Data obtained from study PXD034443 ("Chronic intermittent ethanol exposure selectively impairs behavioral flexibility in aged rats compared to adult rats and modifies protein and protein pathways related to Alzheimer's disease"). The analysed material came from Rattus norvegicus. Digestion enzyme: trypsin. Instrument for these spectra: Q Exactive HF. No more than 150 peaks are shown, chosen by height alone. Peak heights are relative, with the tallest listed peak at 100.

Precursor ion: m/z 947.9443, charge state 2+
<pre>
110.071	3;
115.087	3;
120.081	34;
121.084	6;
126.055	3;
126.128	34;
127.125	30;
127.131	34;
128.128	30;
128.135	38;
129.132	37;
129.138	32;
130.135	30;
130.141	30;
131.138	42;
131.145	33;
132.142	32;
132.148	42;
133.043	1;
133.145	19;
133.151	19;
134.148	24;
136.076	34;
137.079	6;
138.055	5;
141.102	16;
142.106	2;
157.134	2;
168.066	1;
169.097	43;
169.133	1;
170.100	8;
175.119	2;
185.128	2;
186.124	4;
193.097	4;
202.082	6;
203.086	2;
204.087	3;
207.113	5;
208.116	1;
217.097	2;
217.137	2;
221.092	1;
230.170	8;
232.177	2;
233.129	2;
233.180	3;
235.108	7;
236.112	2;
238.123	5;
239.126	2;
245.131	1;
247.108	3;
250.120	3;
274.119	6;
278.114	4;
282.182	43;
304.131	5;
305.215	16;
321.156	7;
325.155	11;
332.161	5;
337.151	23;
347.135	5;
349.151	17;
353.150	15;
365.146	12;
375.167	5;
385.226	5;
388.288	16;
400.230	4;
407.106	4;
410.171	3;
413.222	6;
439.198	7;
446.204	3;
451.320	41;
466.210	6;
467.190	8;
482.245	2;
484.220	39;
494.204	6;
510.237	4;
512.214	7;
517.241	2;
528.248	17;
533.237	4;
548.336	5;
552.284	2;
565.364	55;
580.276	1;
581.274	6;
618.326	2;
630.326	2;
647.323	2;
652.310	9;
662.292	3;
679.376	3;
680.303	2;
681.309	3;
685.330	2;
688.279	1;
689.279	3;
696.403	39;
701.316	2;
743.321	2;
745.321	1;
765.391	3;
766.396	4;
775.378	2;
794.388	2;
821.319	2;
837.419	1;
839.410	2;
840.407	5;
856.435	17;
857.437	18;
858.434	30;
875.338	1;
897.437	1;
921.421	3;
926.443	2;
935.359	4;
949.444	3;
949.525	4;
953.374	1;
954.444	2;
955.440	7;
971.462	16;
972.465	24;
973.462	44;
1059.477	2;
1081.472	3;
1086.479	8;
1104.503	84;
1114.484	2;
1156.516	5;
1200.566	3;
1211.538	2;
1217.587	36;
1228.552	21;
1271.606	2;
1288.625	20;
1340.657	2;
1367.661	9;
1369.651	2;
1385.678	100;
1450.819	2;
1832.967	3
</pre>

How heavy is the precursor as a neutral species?
The expression (m/z − 1.00728) × 2 evaluates to 1893.874 Da.

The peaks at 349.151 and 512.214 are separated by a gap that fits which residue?
The gap amounts to 163.063; the matching residue is tyrosine (Y) at residue mass 163.063.

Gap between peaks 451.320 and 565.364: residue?
The gap is 114.044, which matches asparagine (N), residue mass 114.043.

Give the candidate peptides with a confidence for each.
FSGGYPALMDC[Carbamidomethyl]MNK[TMTpro] (prob. 99%)

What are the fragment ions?
120.081 immonium F, 121.084 immonium F 13C, 126.128 tag reporter, 127.125 tag reporter, 127.131 tag reporter, 128.128 tag reporter, 128.135 tag reporter, 129.132 tag reporter, 129.138 tag reporter, 130.135 tag reporter, 130.141 tag reporter, 131.138 tag reporter, 131.145 tag reporter, 132.142 tag reporter, 132.148 tag reporter, 133.043 immonium C(cam), 133.145 tag reporter, 133.151 tag reporter, 134.148 tag reporter, 136.076 immonium Y, 137.079 immonium Y 13C, 202.082 int(SGG), 203.086 int(SGG) 13C, 207.113 a2, 208.116 a2 13C, 217.097 b2-H2O, 235.108 b2, 236.112 b2 13C, 274.119 b3-H2O, 278.114 int(GGY), 282.182 int(PAL), 305.215 tag ion, 321.156 a4, 332.161 int(YPA), 349.151 b4, 365.146 int(SGGY), 375.167 int(GGYP), 407.106 int(MDC[Carbamidomethyl]), 413.222 int(PALM), 451.320 y1, 484.220 a5, 494.204 b5-H2O, 512.214 b5, 528.248 int(PALMD), 548.336 y2-NH3, 565.364 y2, 652.310 a7, 662.292 b7-H2O, 679.376 y3-NH3, 680.303 b7, 688.279 int(PALMDC[Carbamidomethyl]), 696.403 y3, 775.378 b8-H2O, 839.410 y4-NH3, 856.435 y4, 954.444 y5-NH3, 971.462 y5

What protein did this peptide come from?
Nipsnap homolog 1 (Nipsnap1, A0A8I6ALY8), residues 158 to 171.